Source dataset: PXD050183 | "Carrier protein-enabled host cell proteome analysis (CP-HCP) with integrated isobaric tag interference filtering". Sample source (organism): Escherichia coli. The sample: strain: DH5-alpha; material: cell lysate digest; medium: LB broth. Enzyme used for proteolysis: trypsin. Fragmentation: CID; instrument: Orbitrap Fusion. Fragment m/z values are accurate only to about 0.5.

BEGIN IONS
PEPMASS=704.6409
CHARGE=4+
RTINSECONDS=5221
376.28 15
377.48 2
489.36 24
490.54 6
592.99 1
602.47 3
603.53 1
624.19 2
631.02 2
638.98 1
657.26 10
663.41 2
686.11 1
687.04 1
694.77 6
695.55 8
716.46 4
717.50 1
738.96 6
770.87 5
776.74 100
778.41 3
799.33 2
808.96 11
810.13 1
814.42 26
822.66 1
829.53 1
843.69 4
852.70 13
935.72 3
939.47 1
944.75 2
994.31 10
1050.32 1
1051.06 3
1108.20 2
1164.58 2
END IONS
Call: [TMT6plex]-GNDMISHLYQPMSPSVLNLIK[TMT6plex]
Certainty: 99%
Modifications: a TMT 6/10/11-plex tag on the N-terminus and a TMT 6/10/11-plex tag on K21
Formula: C120[13C]8H209N29[15N]2O35S2
Calculated monoisotopic mass: 2814.5178 Da
Mass error: +5.9 ppm
Share of listed intensity explained: 74%
Bonds covered: 10 of 20
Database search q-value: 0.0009
From protein: Phosphoenolpyruvate-protein phosphotransferase (ptsI, P08839)
Position in protein: 466-486
Order not shown by the fragments: G1-Y9, P11-M12, P14-S15
Annotated peaks: 376.28: y1+ | 377.48: y1+ 13C | 489.36: y2+ | 490.54: y2+ 13C | 602.47: y3+ | 603.53: y3+ 13C | 631.02: b9++ | 657.26: y15+++ or y10-H2O++ | 694.77: b10++ | 716.46: y4+ | 717.50: y4+ 13C | 776.74: b19+++ | 778.41: y12++ | 808.96: b12++ | 852.70: b13++ | 944.75: b15++ | 994.31: b16++